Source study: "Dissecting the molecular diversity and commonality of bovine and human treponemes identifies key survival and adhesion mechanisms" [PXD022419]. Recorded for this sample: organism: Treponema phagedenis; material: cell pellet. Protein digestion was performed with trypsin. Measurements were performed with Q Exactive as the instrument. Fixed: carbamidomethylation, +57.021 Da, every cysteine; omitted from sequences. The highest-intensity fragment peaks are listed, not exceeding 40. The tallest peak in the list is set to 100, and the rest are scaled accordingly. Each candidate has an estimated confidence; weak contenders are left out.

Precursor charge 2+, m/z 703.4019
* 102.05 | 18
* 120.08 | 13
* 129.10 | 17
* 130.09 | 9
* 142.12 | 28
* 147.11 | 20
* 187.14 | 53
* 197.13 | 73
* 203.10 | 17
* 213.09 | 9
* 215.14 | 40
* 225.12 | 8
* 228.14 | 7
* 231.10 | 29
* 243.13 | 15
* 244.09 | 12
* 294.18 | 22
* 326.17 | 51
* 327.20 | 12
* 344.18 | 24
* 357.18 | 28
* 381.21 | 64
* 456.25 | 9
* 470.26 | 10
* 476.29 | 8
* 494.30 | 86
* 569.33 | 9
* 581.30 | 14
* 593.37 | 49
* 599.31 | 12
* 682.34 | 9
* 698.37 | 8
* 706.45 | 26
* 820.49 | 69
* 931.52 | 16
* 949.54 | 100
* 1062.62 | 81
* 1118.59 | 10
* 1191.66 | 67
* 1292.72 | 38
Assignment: ITELENLVLSFK (0.99)
Modified residues: none | Formula: C65H108N14O20 | Calculated mass: 1404.7864 Da | Precursor error: +2.0 ppm | Backbone bonds with an ion: 11 of 11
Ion assignments:
ion	m/z
y1	147.11
y2	294.18
y3	381.21
y4	494.30
y5	593.37
y6	706.45
y7	820.49
y8	949.54
y9	1062.62
y10	1191.66
y11	1292.72
b2	215.14
b3	344.18
y1-H2O	129.10
y1-NH3	130.09
y4-H2O	476.29
y8-H2O	931.52
b2-H2O	197.13
b3-H2O	326.17
b6-H2O	682.34
a2	187.14
TE-CO internal	203.10
TE-H2O internal	213.09
EL-H2O internal	225.12
NL internal	228.14
TE internal	231.10
EL internal	243.13
EN internal	244.09
NLV internal	327.20
LEN internal	357.18
ENLV internal	456.25
LENL internal	470.26
imm E	102.05
imm F	120.08